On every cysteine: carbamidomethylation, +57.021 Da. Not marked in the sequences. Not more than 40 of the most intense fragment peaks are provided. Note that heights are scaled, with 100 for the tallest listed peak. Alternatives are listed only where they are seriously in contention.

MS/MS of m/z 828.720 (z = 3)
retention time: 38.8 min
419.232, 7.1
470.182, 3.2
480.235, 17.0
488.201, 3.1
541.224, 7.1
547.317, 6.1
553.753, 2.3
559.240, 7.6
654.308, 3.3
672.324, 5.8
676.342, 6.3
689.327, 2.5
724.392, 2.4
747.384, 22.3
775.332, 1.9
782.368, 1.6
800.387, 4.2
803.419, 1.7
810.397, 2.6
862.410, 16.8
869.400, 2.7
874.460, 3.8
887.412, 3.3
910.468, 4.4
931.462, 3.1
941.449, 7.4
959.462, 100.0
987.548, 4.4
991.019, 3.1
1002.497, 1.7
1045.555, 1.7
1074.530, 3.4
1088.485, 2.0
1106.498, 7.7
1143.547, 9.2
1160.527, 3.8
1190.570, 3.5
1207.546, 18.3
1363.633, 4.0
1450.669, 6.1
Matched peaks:
676.342 → y5+
747.384 → y6+
862.410 → y7+
959.462 → y8+
480.235 → y8++
1106.498 → y9+
553.753 → y9++
1207.546 → y10+
1363.633 → y12+
1450.669 → y13+
488.201 → b5+
559.240 → b6+
672.324 → b7+
800.387 → b8+
887.412 → b9+
941.449 → y8-H2O+
1088.485 → y9-H2O+
1143.547 → y10-CH4SO+
541.224 → b6-H2O+
654.308 → b7-H2O+
782.368 → b8-H2O+
869.400 → b9-H2O+
1160.527 → b12-H2O+
Candidate: SAAEEALQSFSGVTM(+15.99)PN(+0.98)AEQPFR (0.98)
Modified residues: oxidation on M15 and deamidation on N17 | Formula: C106H162N28O39S | Calculated mass: 2483.1275 Da | Matched intensity: 82% | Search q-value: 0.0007 | Precursor neutral mass: 2483.138 Da

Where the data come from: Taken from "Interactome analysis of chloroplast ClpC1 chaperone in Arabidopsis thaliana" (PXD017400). The sample was sourced from Arabidopsis thaliana. Sample conditions: material: rosette leaf, StrepTactin affinity eluate. Digested with trypsin. Data were collected on Q Exactive.